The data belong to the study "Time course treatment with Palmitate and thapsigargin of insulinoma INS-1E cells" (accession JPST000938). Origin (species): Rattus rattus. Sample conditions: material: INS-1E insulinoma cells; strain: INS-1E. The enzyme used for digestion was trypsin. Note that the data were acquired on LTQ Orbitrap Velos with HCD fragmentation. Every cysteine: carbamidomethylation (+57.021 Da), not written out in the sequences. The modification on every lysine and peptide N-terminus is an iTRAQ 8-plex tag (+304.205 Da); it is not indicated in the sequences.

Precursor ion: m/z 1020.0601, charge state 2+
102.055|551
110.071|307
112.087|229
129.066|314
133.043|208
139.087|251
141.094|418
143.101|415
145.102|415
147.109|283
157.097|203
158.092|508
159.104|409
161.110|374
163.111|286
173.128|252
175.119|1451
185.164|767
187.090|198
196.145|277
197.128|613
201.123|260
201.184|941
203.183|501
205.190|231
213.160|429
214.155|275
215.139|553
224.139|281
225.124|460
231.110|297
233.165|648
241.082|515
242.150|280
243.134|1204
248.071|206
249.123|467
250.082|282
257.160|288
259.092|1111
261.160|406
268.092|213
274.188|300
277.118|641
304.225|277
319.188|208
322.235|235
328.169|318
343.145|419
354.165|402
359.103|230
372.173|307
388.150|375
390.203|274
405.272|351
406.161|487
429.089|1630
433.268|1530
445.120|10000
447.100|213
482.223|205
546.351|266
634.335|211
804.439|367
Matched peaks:
102.055 imm E
112.087 imm R-NH3
133.043 imm C(cam)
158.092 y1-NH3
175.119 y1
257.160 y2-NH3
274.188 y2
405.272 a1
433.268 b1
546.351 b2
634.335 y5
804.439 b4
Interpretation: QLEEFIVIECSIVR, 0.90
Backbone bonds with an ion: 6 of 13; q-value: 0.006; From protein: 60S ribosomal export protein NMD3 (Nmd3, F6PUQ7); Residues: 354-367